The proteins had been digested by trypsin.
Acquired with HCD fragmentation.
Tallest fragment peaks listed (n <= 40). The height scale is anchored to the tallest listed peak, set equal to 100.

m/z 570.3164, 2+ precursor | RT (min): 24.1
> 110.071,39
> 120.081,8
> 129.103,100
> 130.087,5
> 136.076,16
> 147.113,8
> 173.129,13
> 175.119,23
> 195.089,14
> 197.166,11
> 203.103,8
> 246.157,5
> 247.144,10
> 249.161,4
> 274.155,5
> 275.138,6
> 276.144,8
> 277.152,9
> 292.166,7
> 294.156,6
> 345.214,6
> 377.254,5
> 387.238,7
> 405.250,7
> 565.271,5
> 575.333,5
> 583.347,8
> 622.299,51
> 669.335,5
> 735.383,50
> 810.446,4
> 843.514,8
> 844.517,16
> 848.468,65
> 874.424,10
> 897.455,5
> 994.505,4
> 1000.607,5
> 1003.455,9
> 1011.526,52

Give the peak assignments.
175.12 -> y1 | 246.16 -> y2 | 622.30 -> y6 | 735.38 -> y7 | 848.47 -> y8 | 1011.53 -> y9 | 292.17 -> b2 | 405.25 -> b3 | 994.51 -> y9-NH3 | 274.16 -> b2-H2O | 275.14 -> b2-NH3 | 387.24 -> b3-H2O | 377.25 -> a3 | 136.08 -> immonium Y

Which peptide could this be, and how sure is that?
KYLLGTSMAR [high]

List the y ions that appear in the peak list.
y1, y2, y6, y7, y8 and y9.

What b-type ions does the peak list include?
b2 and b3.